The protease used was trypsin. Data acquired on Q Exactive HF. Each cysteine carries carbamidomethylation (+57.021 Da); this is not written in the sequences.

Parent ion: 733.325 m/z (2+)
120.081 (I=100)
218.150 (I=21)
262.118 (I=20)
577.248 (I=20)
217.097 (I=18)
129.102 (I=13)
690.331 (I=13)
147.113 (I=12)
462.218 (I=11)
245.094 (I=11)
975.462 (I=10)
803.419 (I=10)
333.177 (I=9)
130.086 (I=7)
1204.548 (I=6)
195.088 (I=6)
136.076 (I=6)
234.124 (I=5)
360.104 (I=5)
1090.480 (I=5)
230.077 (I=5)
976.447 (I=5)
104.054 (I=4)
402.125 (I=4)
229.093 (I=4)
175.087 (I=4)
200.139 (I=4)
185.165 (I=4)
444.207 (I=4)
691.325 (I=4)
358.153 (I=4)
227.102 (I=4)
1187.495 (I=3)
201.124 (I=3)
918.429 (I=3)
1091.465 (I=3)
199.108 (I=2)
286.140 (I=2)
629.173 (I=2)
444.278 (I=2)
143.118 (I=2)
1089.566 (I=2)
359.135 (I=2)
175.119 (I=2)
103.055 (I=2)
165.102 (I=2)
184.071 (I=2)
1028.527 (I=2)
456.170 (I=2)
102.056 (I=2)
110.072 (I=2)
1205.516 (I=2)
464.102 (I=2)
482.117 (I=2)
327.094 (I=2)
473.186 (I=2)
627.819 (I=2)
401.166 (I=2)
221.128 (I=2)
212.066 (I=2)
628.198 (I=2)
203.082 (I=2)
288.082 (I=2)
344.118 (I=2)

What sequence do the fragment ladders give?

A precursor at m/z 733.325 with charge 2+ means a neutral mass of 1464.635 Da.

Reading from the C-terminal end, the y series starts at water plus a proton (19.018):
y1 147.113: +128.095 = K
y2 218.150: +71.037 = A
y3 333.177: +115.027 = D
y4 462.218: +129.041 = E
y5 577.248: +115.030 = D
y6 690.331: +113.083 = L/I
y7 803.419: +113.088 = L/I
y8 918.429: +115.010 = D
y9 975.462: +57.033 = G
y10 1090.480: +115.018 = D
Step from the final y ion to the whole peptide (MH+): 375.16 = a stretch that the mass alone does not identify

These singly charged ions give only part of the sequence: [375.16 Da]DGDLLDEDAK. Each L may be isoleucine.

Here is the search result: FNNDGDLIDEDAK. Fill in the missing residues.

Gap 375.16 -> FNN (375.154)
The whole peptide comes to 1464.637 Da, against 1464.635 measured.

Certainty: 99%
Fragment ions:
immonium F	120.081
y2	218.150
b2	262.118
y5	577.248
y1-H2O	129.102
y6	690.331
y1	147.113
y4	462.218
b2-NH3	245.094
y9	975.462
y7	803.419
y3	333.177
y1-NH3	130.086
y11	1204.548
a2	234.124
DED internal	360.104
y10	1090.480
ND internal	230.077
NDGD internal	402.125
NN internal	229.093
y2-H2O	200.139
y4-H2O	444.207
b3-H2O	358.153
y11-NH3	1187.495
y2-NH3	201.124
y8	918.429
GDL internal	286.140
b3-NH3	359.135
immonium E	102.056
IDED internal	473.186
DGDL internal	401.166
DGD internal	288.082
NND internal	344.118